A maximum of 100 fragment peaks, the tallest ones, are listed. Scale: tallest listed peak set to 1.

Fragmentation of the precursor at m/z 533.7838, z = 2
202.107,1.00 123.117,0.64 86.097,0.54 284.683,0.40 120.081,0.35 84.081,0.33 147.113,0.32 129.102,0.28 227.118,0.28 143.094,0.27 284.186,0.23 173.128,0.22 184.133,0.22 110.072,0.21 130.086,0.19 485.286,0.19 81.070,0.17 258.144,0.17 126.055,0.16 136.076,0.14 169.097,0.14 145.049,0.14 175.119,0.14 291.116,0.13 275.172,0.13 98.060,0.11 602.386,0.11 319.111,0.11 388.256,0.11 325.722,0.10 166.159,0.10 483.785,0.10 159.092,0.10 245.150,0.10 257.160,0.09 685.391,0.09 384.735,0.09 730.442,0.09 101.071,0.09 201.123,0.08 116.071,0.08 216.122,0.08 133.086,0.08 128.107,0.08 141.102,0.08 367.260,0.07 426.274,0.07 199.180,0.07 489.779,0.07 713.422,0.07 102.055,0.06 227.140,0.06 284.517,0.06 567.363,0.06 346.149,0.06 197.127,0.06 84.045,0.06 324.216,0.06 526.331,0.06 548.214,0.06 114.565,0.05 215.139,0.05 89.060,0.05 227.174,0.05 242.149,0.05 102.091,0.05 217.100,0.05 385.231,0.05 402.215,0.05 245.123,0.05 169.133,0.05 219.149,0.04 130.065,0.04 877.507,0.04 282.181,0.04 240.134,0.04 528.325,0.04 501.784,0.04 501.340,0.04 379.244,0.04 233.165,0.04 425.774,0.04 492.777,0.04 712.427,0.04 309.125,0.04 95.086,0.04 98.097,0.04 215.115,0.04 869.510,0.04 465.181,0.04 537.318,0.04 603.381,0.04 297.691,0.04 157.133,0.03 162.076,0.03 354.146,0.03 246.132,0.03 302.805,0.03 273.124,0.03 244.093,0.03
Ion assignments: immonium Q-NH3 = 84.045, immonium K-NH3 = 84.081, immonium L/I = 86.097, immonium Q = 101.071, immonium F = 120.081, y1-H2O = 129.102, y1-NH3 = 130.086, y1 = 147.113, y2-H2O = 257.160, y2-NH3 = 258.144, b2-CH4SO = 273.124, y2 = 275.172, a2 = 309.125, b2-H2O = 319.111, y3 = 388.256, b3 = 465.181, y4 = 501.340, parent-CH4SO^2+ = 501.784, b4-H2O = 548.214, y5 = 602.386, y6-NH3 = 713.422, y6 = 730.442, y7 = 877.507
Possible peptides:
* [Acetyl]-M[Oxidation]FQTLIQK (prob. 99%)
Modified residues: acetylation on the N-terminus and oxidation on M1 | Formula: C48H79N11O14S | Error: +0.2 ppm | Backbone bonds with an ion: 7 of 7 | Source protein: ATP synthase F(0) complex subunit j, mitochondrial (Atp5mj, P56379) | Residues whose order the peaks leave open: none

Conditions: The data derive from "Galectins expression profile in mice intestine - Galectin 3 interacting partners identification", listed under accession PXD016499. Source organism: Mus musculus. Sample details: strain: C57BL/6; material: jejunum enterocytes. Peptides were generated by digestion with trypsin. Precursor fragmentation: HCD.